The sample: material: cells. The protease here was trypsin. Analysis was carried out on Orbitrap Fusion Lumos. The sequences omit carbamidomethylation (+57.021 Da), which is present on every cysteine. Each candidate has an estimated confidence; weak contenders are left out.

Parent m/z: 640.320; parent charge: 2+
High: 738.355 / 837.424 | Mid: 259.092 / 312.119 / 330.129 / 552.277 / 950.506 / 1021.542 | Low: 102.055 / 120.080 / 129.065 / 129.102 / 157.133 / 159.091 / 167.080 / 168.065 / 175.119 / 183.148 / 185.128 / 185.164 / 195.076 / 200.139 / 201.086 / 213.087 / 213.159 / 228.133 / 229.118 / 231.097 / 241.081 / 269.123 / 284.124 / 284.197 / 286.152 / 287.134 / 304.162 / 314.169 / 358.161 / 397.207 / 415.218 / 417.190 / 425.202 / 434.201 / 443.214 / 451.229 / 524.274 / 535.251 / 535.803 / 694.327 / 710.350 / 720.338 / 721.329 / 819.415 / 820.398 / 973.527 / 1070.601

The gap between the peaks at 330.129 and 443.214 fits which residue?
A gap of 113.085 fits leucine or isoleucine (L/I), residue mass 113.084.

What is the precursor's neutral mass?
(m/z − 1.00728) × 2 = 1278.625 Da.

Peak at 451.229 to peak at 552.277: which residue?
Gap: 101.048 | Match: threonine (T) | Residue mass: 101.048

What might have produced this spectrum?
1. EEALVWTFER (confidence 0.99)

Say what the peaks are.
- y5, 738.36
- y6, 837.42
- y8, 1021.54
- b3, 330.13
- y4, 552.28
- y7, 950.51
- b3-H2O, 312.12
- b2, 259.09
- a2, 231.10
- b2-H2O, 241.08
- y1, 175.12
- b4-H2O, 425.20
- y3, 451.23
- y5-NH3, 721.33
- y3-NH3, 434.20
- b4, 443.21
- int(AL-CO), 157.13
- a4, 415.22
- a1, 102.06
- int(AL), 185.13
- y4-NH3, 535.25
- int(LV-CO), 185.16
- y5-H2O, 720.34
- y2-NH3, 287.13
- y2, 304.16
- imm. W, 159.09
- int(EAL), 314.17
- imm. F, 120.08
- b6-H2O, 710.35
- int(LV), 213.16
- y6-H2O, 819.42
- int(EA), 201.09
- y2-H2O, 286.15
- b5-H2O, 524.27
- y6-NH3, 820.40
- int(ALV), 284.20

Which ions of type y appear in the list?
y1, y2, y3, y4, y5, y6, y7 and y8.

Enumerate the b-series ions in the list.
b2, b3 and b4.

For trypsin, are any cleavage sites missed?
No site was missed.